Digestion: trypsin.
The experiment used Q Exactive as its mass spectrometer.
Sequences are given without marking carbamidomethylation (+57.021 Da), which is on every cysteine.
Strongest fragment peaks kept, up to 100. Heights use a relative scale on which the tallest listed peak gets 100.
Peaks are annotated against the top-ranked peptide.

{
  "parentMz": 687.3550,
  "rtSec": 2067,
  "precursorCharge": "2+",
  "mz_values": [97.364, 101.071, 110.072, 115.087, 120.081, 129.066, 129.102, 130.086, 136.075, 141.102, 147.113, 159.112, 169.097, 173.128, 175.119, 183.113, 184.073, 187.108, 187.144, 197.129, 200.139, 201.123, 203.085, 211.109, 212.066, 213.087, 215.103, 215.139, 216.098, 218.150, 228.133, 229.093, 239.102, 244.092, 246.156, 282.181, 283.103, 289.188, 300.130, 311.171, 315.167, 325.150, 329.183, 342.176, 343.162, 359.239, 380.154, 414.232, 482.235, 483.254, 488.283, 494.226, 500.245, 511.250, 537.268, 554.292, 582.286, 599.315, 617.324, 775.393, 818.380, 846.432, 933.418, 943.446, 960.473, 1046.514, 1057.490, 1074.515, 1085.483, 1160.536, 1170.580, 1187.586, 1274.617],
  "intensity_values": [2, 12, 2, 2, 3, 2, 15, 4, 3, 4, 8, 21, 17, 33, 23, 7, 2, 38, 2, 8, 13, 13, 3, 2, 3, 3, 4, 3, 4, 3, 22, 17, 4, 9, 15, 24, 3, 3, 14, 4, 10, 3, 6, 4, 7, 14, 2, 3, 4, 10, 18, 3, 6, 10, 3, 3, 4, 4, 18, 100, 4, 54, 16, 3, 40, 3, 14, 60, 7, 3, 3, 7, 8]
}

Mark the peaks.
[(175.119, "y1"), (246.156, "y2"), (359.239, "y3"), (488.283, "y4"), (617.324, "y5"), (775.393, "y7"), (846.432, "y8"), (960.473, "y9"), (1074.515, "y10"), (187.108, "b2"), (414.232, "b4"), (599.315, "b6"), (943.446, "y9-NH3"), (1057.490, "y10-NH3"), (1170.580, "y11-NH3"), (169.097, "b2-H2O"), (282.181, "b3-H2O"), (511.250, "b5-NH3"), (582.286, "b6-NH3"), (159.112, "a2"), (173.128, "internal SI-CO"), (183.113, "internal SI-H2O"), (200.139, "internal IN-CO"), (201.123, "internal SI"), (228.133, "internal IN"), (229.093, "internal NN"), (300.130, "internal NNA"), (315.167, "internal SIN"), (342.176, "internal INN")]

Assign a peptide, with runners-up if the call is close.
VSINNASAEELAR
Reliability: 0.99
Could also be: -